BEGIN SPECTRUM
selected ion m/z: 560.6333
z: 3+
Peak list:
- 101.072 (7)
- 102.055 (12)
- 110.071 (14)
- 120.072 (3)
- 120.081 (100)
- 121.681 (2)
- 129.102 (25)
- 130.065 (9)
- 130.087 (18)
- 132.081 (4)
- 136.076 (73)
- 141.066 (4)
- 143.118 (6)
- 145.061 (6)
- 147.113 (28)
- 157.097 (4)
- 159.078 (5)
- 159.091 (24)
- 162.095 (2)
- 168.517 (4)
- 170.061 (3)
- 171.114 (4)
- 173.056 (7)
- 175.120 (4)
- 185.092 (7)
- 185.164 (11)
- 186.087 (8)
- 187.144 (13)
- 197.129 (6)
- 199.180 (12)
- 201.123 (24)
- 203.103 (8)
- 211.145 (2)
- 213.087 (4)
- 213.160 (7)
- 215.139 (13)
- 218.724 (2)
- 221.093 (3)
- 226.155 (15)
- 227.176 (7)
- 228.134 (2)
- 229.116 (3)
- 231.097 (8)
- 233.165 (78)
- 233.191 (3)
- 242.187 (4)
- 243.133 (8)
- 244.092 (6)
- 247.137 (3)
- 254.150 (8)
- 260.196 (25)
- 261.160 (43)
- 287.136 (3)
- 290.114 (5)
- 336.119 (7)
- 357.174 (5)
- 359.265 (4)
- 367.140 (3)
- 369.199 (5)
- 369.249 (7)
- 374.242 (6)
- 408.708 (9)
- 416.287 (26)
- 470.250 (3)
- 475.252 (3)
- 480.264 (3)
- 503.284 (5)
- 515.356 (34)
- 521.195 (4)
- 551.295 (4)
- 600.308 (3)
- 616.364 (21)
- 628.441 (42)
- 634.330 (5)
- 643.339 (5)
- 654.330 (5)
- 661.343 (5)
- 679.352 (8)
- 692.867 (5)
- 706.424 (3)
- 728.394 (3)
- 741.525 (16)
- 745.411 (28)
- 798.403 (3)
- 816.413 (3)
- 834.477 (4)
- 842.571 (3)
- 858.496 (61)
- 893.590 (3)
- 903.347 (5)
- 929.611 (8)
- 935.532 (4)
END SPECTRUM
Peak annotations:
147.113  y1 +K
260.196  y2 +L
359.265  y3 +V
416.287  y4 +G
515.356  y5 +V
628.441  y6 +L
741.525  y7 +L
842.571  y8 +T
929.611  y9 +S
503.284  y14^3
173.056  b2 +DG
336.119  b3 +Y
521.195  b5 +GQ
129.102  y1-H2O
130.087  y1-NH3
242.187  y2-H2O
745.411  y14-H2O^2
145.061  a2
287.136  internal-GQT
369.249  internal-LVGV
101.072  imm. Q
102.055  imm. E
136.076  imm. Y
ID: DGYGQTESTLLVGVLK (prob. 99%)
Modifications: none | Chemical formula: C74H122N18O26 | Calculated monoisotopic mass: 1678.8778 Da | Precursor mass error: +0.2 ppm | Bonds covered: 12 of 15 | Protein: Uncharacterized acyl--CoA ligase YtcI (ytcI, C0SPB0) | Protein's organism: Bacillus subtilis | Observed mass: 1678.878 Da

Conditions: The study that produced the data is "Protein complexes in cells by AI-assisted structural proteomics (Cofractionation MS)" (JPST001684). Origin (species): Bacillus subtilis subsp. subtilis str. 168. Digestion protease: trypsin. The instrument was Q Exactive.